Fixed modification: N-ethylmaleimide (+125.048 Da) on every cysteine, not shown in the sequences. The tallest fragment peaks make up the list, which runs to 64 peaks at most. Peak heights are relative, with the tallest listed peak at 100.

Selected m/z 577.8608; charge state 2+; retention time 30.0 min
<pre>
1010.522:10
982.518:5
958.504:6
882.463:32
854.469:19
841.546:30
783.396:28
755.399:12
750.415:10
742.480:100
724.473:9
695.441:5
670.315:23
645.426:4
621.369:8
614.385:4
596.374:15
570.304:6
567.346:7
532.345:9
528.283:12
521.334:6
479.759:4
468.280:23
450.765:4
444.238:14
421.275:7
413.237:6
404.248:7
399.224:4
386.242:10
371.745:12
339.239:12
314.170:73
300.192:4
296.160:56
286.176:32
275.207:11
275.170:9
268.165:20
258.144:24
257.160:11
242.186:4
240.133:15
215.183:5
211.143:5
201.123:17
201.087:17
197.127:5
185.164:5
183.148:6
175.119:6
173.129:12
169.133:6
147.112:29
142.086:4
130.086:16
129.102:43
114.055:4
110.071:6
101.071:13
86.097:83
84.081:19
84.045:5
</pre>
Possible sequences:
1. (+42.01)-ASIVPLKEKK (99%)
Modifications: acetylation on the N-terminus; Formula: C53H95N13O15; Bond coverage: 9 of 9; Precursor neutral mass: 1153.707 Da
Fragment matches: 147.112 = y1 +K, 275.207 = y2 +K, 404.248 = y3 +E, 532.345 = y4 +K, 645.426 = y5 +L, 742.480 = y6 +P, 371.745 = y6++, 841.546 = y7 +V, 421.275 = y7++, 521.334 = y9++ +SI, 114.055 = b1 +(+42.01)-A, 201.087 = b2 +S, 314.170 = b3 +I, 413.237 = b4 +V, 129.102 = y1-H2O, 130.086 = y1-NH3, 386.242 = y3-H2O, 724.473 = y6-H2O, 296.160 = b3-H2O, 286.176 = a3, 169.133 = int(VP-CO), 173.129 = int(SI-CO), 183.148 = int(PL-CO), 197.127 = int(VP), 201.123 = int(SI), 211.143 = int(PL), 240.133 = int(KE-H2O), 242.186 = int(LK), 258.144 = int(KE), 300.192 = int(SIV), 339.239 = int(PLK), 468.280 = int(PLKE), 596.374 = int(PLKEK), 84.045 = imm E-H2O, 84.081 = imm K-NH3, 86.097 = imm L/I

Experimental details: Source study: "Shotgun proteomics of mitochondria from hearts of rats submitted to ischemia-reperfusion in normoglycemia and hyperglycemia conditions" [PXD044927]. Species sampled: Rattus norvegicus. Sample details: material: cardiac mitochondria; treatment: ex vivo ischemia-reperfusion; medium: hyperglycemic Krebs-Henseleit buffer. Proteolysis: trypsin. Spectrometer: Q Exactive HF.